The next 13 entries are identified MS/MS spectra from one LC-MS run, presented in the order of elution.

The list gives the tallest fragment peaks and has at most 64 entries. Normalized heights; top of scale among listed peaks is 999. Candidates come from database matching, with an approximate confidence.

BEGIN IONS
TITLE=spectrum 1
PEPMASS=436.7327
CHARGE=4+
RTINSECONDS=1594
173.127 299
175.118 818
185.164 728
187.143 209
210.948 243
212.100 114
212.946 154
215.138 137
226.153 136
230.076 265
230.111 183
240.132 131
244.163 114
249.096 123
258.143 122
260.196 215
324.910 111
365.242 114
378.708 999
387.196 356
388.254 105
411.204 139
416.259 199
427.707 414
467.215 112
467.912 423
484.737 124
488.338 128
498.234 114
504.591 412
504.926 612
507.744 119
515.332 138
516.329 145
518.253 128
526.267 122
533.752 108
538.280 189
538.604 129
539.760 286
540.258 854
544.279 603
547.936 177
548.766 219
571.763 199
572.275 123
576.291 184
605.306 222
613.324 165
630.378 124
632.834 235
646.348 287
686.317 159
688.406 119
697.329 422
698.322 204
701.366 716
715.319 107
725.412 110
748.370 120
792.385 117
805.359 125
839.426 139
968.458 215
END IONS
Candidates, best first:
* LTQHIRPEDHEQLK (prob. 99%)
Order taken from the database: P7-E11, L13-K14
Fragment matches: {"260.20": "y2", "388.25": "y3", "498.23": "y8++", "576.29": "y9++", "632.83": "y10++", "701.37": "y11++", "467.91": "y11+++", "544.28": "y13+++", "215.14": "b2", "605.31": "b10-H2O++", "187.14": "a2"}

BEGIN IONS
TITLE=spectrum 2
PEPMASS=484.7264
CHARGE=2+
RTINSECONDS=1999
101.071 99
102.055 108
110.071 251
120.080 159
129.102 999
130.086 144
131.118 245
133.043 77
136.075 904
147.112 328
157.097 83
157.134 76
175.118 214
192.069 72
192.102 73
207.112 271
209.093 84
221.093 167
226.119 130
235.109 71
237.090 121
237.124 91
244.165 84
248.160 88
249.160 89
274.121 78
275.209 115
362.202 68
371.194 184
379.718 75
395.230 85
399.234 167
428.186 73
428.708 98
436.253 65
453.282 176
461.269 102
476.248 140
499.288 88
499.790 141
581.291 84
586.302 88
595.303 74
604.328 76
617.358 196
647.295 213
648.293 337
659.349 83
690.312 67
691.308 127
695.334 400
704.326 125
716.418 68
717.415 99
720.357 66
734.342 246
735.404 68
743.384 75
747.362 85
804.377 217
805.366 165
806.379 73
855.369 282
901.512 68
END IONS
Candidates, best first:
* LC(+57.02)NGEFTK (prob. 99%)
Order taken from the database: G4-E5
Fragment matches: {"147.11": "y1", "248.16": "y2", "395.23": "y3", "581.29": "y5", "695.33": "y6", "855.37": "y7", "428.19": "y7++", "274.12": "b2", "129.10": "y1-H2O", "130.09": "y1-NH3", "102.06": "E immonium", "120.08": "F immonium", "133.04": "C(cam) immonium"}

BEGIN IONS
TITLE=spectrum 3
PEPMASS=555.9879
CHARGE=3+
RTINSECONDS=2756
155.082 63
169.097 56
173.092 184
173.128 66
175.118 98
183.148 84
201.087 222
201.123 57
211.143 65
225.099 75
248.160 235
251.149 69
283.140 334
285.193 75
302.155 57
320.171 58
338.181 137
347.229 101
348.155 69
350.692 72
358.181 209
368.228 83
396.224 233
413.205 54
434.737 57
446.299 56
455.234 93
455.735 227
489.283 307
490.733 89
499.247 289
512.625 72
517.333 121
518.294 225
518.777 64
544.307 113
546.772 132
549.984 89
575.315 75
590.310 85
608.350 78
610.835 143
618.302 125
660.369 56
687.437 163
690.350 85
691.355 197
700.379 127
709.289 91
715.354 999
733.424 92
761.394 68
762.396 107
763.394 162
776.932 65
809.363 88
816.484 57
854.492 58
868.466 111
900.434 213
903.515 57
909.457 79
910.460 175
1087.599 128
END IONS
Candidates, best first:
* LSHLKPSSEGLAVVTK (prob. 99%)
Order taken from the database: P6-S7, T15-K16
Fragment matches: {"248.16": "y2", "347.23": "y3", "446.30": "y4", "517.33": "y5", "687.44": "y7", "816.48": "y8", "903.52": "y9", "1087.60": "y11", "544.31": "y11++", "608.35": "y12++", "733.42": "y14++", "489.28": "y14+++", "776.93": "y15++", "518.29": "y15+++", "201.12": "b2", "338.18": "b3", "518.78": "b10++", "575.32": "b11++", "610.84": "b12++", "660.37": "b13++", "320.17": "b3-H2O", "173.13": "a2", "549.98": "precursor-H2O+++"}
Likely co-fragmented peptide: LPGQPPASMGR [z=2] - y1 175.12, b2 211.14, b4 396.22, y6 618.30, y7 715.35, y9 900.43

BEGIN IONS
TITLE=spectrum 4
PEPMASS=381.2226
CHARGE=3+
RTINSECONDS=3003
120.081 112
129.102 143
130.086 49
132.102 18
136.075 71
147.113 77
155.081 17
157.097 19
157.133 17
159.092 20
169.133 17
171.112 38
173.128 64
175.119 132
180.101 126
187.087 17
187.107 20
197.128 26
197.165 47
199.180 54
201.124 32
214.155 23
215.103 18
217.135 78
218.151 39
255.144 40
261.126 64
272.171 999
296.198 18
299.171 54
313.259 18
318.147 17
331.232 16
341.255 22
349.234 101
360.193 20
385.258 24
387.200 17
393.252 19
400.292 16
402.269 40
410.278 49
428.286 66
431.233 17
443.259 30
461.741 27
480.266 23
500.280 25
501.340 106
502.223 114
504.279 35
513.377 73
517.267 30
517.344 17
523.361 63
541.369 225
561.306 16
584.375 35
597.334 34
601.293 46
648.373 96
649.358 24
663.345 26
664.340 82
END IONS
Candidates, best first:
* KVLSLVDDPR (prob. 99%)
Order taken from the database: K1-L3
Fragment matches: {"175.12": "y1", "272.17": "y2", "387.20": "y3", "502.22": "y4", "601.29": "y5", "341.26": "b3", "428.29": "b4", "541.37": "b5", "255.14": "y2-NH3", "410.28": "b4-H2O", "523.36": "b5-H2O", "313.26": "a3", "400.29": "a4", "513.38": "a5", "173.13": "internal LS-CO", "187.11": "internal VD-CO", "201.12": "internal LS", "215.10": "internal VD"}

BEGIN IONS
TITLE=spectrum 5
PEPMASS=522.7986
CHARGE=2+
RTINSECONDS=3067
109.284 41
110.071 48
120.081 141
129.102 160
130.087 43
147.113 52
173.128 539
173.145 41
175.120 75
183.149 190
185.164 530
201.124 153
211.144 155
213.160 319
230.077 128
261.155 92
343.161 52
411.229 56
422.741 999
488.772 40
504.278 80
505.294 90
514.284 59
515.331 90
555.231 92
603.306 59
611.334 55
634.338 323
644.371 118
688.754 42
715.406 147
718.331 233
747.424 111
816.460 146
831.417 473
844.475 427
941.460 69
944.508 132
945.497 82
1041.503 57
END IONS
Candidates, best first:
* TVPIEAVTSK (prob. 99%)
Order taken from the database: T1-V2, V7-S9
Fragment matches: {"147.11": "y1", "505.29": "y5", "634.34": "y6", "747.42": "y7", "844.48": "y8", "422.74": "y8++", "201.12": "b2", "611.33": "b6", "129.10": "y1-H2O", "130.09": "y1-NH3", "173.13": "a2", "514.28": "precursor-NH3++", "183.15": "internal PI-CO", "211.14": "internal PI"}
Likely co-fragmented peptide: NDTAENLLR [z=2] - y1 175.12, b2 230.08, y4 515.33, y5 644.37, y6 715.41, y7 816.46

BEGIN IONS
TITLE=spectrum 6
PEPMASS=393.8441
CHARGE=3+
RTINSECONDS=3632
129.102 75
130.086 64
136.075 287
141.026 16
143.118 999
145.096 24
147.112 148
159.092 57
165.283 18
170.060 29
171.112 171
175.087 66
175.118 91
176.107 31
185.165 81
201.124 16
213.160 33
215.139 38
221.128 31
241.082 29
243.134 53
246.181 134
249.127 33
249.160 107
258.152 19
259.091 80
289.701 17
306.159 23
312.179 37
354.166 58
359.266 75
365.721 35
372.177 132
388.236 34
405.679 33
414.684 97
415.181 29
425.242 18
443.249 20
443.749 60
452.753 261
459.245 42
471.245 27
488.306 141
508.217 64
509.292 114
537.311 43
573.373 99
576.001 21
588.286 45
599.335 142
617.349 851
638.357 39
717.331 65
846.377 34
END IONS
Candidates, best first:
* FWEEEFHR (prob. 90%)
Order taken from the database: F1-W2
Fragment matches: {"175.12": "y1", "312.18": "y2", "459.25": "y3", "588.29": "y4", "717.33": "y5", "846.38": "y6", "414.68": "y6-H2O++", "415.18": "y6-NH3++", "508.22": "y7-NH3++", "306.16": "a2", "159.09": "W immonium"}

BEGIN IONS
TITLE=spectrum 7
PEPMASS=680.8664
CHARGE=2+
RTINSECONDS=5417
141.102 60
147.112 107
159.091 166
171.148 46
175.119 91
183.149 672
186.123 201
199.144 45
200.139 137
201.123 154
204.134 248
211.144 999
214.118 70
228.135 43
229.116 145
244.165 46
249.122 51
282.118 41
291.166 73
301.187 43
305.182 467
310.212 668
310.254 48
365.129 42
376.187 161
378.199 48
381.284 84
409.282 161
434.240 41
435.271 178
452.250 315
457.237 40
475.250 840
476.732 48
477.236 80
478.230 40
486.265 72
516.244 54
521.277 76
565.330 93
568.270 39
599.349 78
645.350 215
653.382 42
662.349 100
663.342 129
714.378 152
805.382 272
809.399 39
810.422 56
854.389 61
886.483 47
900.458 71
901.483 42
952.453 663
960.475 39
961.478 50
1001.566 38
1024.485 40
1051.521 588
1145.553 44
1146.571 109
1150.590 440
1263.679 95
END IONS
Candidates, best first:
* PLVVFC(+57.02)GLPSSGK (prob. 99%)
Order taken from the database: G7-L8
Fragment matches: {"147.11": "y1", "204.13": "y2", "291.17": "y3", "378.20": "y4", "475.25": "y5", "645.35": "y7", "805.38": "y8", "952.45": "y9", "476.73": "y9++", "1051.52": "y10", "1150.59": "y11", "1263.68": "y12", "211.14": "b2", "310.21": "b3", "409.28": "b4", "886.48": "b8", "186.12": "y2-H2O", "457.24": "y5-H2O", "183.15": "a2", "381.28": "a4", "171.15": "internal VV-CO", "199.14": "internal VV", "365.13": "internal FC(+57.02)G"}

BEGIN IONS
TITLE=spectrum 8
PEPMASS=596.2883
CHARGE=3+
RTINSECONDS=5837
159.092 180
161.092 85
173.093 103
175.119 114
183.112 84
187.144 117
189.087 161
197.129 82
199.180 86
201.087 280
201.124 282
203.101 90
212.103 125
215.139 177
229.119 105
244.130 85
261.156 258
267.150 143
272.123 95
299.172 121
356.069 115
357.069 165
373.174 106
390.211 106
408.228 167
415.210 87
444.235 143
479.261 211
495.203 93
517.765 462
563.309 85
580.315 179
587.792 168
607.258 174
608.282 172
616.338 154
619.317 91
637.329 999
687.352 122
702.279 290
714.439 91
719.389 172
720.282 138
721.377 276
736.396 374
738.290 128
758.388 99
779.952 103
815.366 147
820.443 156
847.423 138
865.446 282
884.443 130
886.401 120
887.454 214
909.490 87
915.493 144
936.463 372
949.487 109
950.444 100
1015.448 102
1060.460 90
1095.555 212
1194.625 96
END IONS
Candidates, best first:
* STTTTDMIAEVGTAFNK (prob. 99%)
Order taken from the database: S1-T2, T3-D6, N16-K17
Fragment matches: {"261.16": "y2", "408.23": "y3", "479.26": "y4", "580.32": "y5", "637.33": "y6", "736.40": "y7", "865.45": "y8", "936.46": "y9", "189.09": "b2", "607.26": "b6", "738.29": "b7", "244.13": "y2-NH3", "390.21": "y3-H2O", "619.32": "y6-H2O", "847.42": "y8-H2O", "272.12": "b3-H2O", "373.17": "b4-H2O", "720.28": "b7-H2O", "161.09": "a2"}

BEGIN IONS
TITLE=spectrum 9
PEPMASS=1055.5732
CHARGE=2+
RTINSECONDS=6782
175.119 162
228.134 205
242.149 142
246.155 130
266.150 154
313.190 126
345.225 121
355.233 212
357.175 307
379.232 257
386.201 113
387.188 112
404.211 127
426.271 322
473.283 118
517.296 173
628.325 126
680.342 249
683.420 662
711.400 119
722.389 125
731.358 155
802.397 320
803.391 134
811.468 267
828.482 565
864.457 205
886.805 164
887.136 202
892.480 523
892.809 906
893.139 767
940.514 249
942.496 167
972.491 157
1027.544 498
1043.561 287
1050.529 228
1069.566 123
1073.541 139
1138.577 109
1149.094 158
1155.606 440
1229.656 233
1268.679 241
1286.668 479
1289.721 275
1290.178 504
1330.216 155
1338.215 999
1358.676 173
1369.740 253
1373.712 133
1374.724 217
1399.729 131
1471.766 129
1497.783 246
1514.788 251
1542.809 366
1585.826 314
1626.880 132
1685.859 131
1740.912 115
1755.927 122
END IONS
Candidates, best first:
* LLQAVADLGWSQPTLIQEK (prob. 99%)
Order taken from the database: S11-Q12, P13-L15, Q17-K19
Fragment matches: {"404.21": "y3", "517.30": "y4", "828.48": "y7", "1043.56": "y9", "1229.66": "y10", "1286.67": "y11", "1514.79": "y13", "1585.83": "y14", "1755.93": "y16", "942.50": "y17++", "355.23": "b3", "426.27": "b4", "711.40": "b7", "386.20": "y3-H2O", "387.19": "y3-NH3", "811.47": "y7-NH3", "1268.68": "y11-H2O", "1497.78": "y13-NH3", "242.15": "internal AVA"}
Likely co-fragmented peptide: INELTGIKESDTGLAPPALWDLAADKQTLQSEQPLQVAR [z=4] - y1 175.12, b2 228.13, y2 246.16, y3 345.23, b3 357.18, y4 473.28, y6 683.42, y8 940.51, y10 1155.61, b13 1358.68, y12 1369.74, b14 1471.77, b15 1542.81, y15 1740.91

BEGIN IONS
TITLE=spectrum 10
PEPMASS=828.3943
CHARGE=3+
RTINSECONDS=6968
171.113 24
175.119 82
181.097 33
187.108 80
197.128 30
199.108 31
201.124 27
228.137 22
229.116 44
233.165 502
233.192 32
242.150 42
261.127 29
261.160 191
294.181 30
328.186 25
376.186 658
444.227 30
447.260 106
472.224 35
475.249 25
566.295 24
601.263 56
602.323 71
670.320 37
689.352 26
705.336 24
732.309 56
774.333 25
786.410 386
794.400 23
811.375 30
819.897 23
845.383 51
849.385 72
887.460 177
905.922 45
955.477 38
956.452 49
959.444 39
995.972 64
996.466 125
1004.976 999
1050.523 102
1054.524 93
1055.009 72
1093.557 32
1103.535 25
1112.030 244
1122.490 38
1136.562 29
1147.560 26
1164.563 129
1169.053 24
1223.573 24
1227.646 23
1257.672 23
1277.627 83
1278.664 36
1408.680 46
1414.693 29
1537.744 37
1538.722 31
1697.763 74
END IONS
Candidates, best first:
* FIDVPTLC(+57.02)EMLNYTPSPSKDR (prob. 90%)
Order taken from the database: F1-I2, P17-D20
Fragment matches: {"175.12": "y1", "602.32": "y5", "689.35": "y6", "786.41": "y7", "887.46": "y8", "444.23": "y8++", "1050.52": "y9", "1164.56": "y10", "1277.63": "y11", "1408.68": "y12", "1537.74": "y13", "849.39": "y14++", "905.92": "y15++", "956.45": "y16++", "1004.98": "y17++", "1054.52": "y18++", "1112.03": "y19++", "261.16": "b2", "376.19": "b3", "475.25": "b4", "1697.76": "b14", "1147.56": "y10-NH3", "995.97": "y17-H2O++", "996.47": "y17-NH3++", "233.17": "a2", "447.26": "a4", "171.11": "internal PT-CO", "181.10": "internal PT-H2O", "197.13": "internal VP", "199.11": "internal PT", "201.12": "internal ID-CO", "229.12": "internal ID", "328.19": "internal IDV", "472.22": "internal PTLC(+57.02)", "601.26": "internal PTLC(+57.02)E", "732.31": "internal PTLC(+57.02)EM"}

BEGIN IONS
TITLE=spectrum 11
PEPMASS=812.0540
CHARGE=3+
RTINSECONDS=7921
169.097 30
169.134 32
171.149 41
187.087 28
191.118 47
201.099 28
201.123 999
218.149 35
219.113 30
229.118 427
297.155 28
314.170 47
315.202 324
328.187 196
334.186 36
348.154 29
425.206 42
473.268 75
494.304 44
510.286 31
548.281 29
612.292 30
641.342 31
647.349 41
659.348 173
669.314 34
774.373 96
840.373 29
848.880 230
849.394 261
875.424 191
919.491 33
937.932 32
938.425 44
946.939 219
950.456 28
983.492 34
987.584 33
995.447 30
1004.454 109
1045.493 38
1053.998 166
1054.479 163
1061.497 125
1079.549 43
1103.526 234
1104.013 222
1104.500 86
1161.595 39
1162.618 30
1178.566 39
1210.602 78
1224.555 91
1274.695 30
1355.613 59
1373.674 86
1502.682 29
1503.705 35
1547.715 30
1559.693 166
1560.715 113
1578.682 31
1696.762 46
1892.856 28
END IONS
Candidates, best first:
* DIVVDPVHGFMYWTDWGTPAK (prob. 99%)
Order taken from the database: D1-I2, P6-V7, G17-T18, A20-K21
Fragment matches: {"218.15": "y2", "315.20": "y3", "473.27": "y5", "659.35": "y6", "774.37": "y7", "875.42": "y8", "1061.50": "y9", "1224.56": "y10", "1355.61": "y11", "1502.68": "y12", "1559.69": "y13", "1696.76": "y14", "848.88": "y14++", "1892.86": "y16", "946.94": "y16++", "1004.45": "y17++", "1054.00": "y18++", "1103.53": "y19++", "229.12": "b2", "328.19": "b3", "1079.55": "b10", "1210.60": "b11", "1373.67": "b12", "641.34": "y6-H2O", "669.31": "y11-H2O++", "840.37": "y14-NH3++", "937.93": "y16-H2O++", "938.43": "y16-NH3++", "995.45": "y17-H2O++", "1045.49": "y18-NH3++", "201.12": "a2", "169.10": "internal PA", "314.17": "internal VVD", "334.19": "internal PVH"}

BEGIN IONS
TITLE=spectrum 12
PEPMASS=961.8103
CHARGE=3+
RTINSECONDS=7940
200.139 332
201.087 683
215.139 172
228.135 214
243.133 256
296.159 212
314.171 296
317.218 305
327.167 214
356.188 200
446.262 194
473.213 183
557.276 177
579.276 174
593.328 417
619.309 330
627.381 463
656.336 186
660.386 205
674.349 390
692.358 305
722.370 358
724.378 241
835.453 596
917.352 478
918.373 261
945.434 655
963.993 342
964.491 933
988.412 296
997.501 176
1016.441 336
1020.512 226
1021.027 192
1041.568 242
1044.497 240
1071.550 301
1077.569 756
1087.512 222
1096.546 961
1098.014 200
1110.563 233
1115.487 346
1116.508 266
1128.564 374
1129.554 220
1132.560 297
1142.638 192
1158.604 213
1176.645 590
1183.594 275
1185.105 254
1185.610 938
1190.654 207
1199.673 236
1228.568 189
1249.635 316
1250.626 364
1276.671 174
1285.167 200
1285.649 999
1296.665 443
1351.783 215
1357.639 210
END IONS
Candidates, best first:
* GSVTYIAPPGNYDASDVVLELEFEGIK (prob. 90%)
Order taken from the database: G1-A7, P8-V17, G25-K27
Fragment matches: {"317.22": "y3", "446.26": "y4", "593.33": "y5", "722.37": "y6", "835.45": "y7", "964.49": "y8", "1077.57": "y9", "1176.65": "y10", "1096.55": "y20++", "692.36": "b7", "327.17": "b4-H2O", "674.35": "b7-H2O", "314.17": "internal DVV"}

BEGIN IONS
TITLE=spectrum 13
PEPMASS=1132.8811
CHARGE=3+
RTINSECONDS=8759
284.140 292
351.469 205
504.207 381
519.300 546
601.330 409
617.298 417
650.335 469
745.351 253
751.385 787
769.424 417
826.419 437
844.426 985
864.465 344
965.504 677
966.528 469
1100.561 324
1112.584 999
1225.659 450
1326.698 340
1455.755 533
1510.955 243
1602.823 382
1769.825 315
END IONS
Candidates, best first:
* C(+57.02)LTEIAGVSVSQYEEQFETLFTLTMMQLK (prob. 99%)
Order taken from the database: C1-E4, A6-G7, S9-Q16, M26-K29
Fragment matches: {"519.30": "y4", "650.34": "y5", "751.39": "y6", "864.47": "y7", "965.50": "y8", "1112.58": "y9", "1225.66": "y10", "1326.70": "y11", "1455.76": "y12", "1602.82": "y13", "504.21": "b4", "617.30": "b5", "745.35": "b7", "844.43": "b8", "826.42": "b8-H2O"}

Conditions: The sample was taken from Cricetulus griseus. The sample: strain: CHO-K1 (monoclonal antibody producing); material: cells; medium: SFM-II; treatment: 37 °C (no shift). Digestion enzyme: trypsin. Fragmentation: HCD; instrument: Orbitrap Eclipse.